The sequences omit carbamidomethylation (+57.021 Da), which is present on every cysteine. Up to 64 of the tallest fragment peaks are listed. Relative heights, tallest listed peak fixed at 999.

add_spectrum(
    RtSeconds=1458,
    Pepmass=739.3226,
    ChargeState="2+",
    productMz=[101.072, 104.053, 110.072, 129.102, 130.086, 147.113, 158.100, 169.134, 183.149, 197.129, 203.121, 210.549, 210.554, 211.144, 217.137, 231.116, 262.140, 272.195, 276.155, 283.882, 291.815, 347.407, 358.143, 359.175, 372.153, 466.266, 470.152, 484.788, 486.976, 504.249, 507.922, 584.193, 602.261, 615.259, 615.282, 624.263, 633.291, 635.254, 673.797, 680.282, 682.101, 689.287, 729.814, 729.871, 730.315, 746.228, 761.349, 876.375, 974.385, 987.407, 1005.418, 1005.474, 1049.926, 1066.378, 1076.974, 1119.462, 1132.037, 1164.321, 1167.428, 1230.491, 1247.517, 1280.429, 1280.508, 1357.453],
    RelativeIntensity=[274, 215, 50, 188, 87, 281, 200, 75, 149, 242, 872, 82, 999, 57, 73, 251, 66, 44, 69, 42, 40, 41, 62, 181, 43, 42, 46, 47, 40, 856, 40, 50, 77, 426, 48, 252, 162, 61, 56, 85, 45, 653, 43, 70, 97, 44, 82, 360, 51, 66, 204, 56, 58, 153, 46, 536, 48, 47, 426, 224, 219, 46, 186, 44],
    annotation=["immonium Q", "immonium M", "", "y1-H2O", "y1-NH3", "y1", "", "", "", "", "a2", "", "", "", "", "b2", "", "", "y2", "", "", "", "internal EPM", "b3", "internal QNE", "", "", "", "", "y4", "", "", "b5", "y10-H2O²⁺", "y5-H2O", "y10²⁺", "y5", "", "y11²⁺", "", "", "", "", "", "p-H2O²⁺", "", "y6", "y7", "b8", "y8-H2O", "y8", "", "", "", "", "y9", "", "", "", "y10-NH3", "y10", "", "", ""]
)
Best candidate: MVQNEDQEPMEK - 0.99
Theoretical neutral mass: 1476.6225 Da
Order not shown by the fragments: P9-M10

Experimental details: Species: Homo sapiens. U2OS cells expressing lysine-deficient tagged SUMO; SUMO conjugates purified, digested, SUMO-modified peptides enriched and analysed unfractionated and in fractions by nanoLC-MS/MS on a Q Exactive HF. Sample details: strain: U2OS; material: cells; method: Q Exactive HF; fraction: F0. Digested with trypsin. Fragmentation type: HCD.